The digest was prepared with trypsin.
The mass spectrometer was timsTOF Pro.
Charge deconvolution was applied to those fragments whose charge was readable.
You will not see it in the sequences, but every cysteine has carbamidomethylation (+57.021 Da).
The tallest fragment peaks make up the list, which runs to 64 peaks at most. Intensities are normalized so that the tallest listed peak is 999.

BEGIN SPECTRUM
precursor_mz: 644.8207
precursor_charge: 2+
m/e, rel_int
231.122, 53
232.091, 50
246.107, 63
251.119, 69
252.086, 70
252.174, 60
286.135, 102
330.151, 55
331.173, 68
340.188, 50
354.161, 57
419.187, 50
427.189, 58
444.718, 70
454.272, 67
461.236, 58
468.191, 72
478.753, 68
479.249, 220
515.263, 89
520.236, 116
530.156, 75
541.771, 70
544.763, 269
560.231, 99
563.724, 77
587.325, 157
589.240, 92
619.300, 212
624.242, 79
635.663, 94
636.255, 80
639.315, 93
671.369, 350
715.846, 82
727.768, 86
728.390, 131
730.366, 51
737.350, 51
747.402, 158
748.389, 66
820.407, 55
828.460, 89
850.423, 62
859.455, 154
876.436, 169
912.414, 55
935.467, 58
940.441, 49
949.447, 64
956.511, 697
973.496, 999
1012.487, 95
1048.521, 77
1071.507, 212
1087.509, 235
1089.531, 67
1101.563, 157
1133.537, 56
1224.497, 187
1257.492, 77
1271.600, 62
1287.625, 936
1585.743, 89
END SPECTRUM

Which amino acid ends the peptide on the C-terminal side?
Glutamate (E)

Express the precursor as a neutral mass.
First m/z − 1.00728, then × 2: 1287.627 Da.

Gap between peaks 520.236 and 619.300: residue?
Measured gap 99.064 versus residue mass 99.068: a match to valine (V).

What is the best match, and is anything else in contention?
SIDPEKVESRE (prob. 0.99)

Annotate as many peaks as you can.
mz,ion
973.496,y8
544.763,y9++
619.300,y5
1071.507,y9-NH3
876.436,y7
747.402,y6
520.236,y4
730.366,y6-NH3

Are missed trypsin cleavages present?
2, C-terminal to K6 and R10.

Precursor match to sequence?
The computed m/z is 644.8226; the error is therefore -3.0 ppm.